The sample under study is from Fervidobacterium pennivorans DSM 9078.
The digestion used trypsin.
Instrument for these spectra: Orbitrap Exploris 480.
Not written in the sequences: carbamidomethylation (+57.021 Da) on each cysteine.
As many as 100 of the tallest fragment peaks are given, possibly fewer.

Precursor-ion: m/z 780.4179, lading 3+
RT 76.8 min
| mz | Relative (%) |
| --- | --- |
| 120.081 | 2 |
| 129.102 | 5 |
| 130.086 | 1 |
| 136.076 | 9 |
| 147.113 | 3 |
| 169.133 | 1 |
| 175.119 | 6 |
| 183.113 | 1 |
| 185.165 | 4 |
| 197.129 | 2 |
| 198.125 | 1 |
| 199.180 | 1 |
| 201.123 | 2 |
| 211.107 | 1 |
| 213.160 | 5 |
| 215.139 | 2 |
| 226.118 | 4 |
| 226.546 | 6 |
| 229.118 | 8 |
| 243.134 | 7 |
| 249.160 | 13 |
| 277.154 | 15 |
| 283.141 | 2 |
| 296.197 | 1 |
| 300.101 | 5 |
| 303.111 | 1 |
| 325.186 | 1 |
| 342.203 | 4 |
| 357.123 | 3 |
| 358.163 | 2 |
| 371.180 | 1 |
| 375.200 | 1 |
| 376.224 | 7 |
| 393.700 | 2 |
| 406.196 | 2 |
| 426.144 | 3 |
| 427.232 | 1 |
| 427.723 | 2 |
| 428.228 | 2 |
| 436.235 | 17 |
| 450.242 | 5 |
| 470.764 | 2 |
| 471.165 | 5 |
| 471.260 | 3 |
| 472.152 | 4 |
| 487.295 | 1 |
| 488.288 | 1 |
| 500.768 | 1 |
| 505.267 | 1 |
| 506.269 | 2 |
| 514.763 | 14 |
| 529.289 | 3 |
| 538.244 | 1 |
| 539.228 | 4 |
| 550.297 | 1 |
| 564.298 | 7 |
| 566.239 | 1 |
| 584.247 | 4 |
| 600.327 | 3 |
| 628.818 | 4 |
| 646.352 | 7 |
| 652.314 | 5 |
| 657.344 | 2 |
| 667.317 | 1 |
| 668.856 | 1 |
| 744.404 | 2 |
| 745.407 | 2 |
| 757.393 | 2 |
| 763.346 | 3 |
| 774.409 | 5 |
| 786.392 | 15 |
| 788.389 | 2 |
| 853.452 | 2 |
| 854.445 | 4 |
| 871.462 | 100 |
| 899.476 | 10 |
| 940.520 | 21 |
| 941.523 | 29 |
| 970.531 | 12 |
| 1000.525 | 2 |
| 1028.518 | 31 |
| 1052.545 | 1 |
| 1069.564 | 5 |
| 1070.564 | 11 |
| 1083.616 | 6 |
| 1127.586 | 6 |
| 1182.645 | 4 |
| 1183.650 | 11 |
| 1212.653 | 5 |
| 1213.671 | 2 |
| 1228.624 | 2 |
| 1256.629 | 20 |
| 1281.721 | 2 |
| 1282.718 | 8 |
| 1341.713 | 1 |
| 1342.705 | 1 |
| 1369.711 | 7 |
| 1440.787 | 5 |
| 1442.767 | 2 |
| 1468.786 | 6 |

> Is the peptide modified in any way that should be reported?
No modifications to list.

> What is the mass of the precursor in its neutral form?
First m/z − 1.00728, then × 3: 2338.232 Da.

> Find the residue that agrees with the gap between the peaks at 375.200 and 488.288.
The observed gap, 113.088, agrees with the residue mass of leucine or isoleucine (L/I), 113.084.

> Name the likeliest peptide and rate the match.
RQMIAGELEVELVPQGTLAER - confident

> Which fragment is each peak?
- 169.133: int(VP-CO)
- 175.119: y1
- 185.165: int(LV-CO)
- 197.129: int(VP)
- 198.125: int(PQ-CO)
- 201.123: int(EV-CO)
- 211.107: int(EV-H2O)
- 213.160: int(LV)
- 215.139: int(TL)
- 226.118: int(PQ)
- 229.118: int(EV)
- 243.134: int(EL)
- 283.141: int(PQG)
- 325.186: int(VPQ)
- 342.203: int(LEV)
- 358.163: int(EVE)
- 375.200: y3
- 393.700: b7^2
- 427.232: y8-H2O^2
- 427.723: y8-NH3^2
- 428.228: y8-NH3^2 isotope
- 436.235: y8^2
- 450.242: b8^2
- 471.260: y4-NH3
- 488.288: y4
- 514.763: b9^2
- 529.289: b4
- 564.298: b10^2
- 600.327: b5
- 628.818: b11^2
- 646.352: y6
- 657.344: b6
- 774.409: y7
- 786.392: b7
- 853.452: y8-H2O
- 871.462: y8
- 899.476: b8
- 970.531: y9
- 1000.525: a9
- 1028.518: b9
- 1083.616: y10
- 1127.586: b10
- 1212.653: y11
- 1256.629: b11
- 1341.713: a12
- 1369.711: b12
- 1440.787: a13
- 1468.786: b13

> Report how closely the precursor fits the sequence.
The calculated m/z is 780.4178, so the error is +0.2 ppm.

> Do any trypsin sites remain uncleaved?
1 left uncut: after R1.